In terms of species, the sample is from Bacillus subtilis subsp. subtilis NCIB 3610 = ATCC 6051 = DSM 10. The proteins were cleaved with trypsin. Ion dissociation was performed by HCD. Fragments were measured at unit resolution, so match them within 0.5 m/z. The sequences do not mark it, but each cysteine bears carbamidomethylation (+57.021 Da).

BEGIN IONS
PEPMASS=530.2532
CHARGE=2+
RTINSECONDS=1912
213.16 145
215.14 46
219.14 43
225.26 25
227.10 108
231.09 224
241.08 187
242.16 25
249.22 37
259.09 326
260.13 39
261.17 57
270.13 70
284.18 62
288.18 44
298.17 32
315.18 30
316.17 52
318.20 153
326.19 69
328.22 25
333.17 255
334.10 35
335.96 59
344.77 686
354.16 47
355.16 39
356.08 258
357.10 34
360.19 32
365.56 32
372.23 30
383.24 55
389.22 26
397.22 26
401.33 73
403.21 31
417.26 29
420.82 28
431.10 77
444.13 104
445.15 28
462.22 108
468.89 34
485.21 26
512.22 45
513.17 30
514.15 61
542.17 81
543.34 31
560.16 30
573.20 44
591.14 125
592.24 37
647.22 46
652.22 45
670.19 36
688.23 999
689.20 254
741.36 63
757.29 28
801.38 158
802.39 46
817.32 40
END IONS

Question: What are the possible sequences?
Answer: EELPEEWK (99%)

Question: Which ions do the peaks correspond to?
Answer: y5 = 688.23, y5 2+ = 344.77, b2 = 259.09, y2 = 333.17, y5 isotope = 689.20, a2 = 231.09, b2-H2O = 241.08, y6 = 801.38, y4 = 591.14, y3 = 462.22, y3-H2O = 444.13, y2-NH3 = 316.17, b3-H2O = 354.16, y6 isotope = 802.39, y4-H2O = 573.20, y4 isotope = 592.24, b3 = 372.23, y2-H2O = 315.18

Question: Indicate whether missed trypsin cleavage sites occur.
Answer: The peptide contains none.

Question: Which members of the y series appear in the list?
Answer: y2, y3, y4, y5 and y6.

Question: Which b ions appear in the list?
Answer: b2 and b3.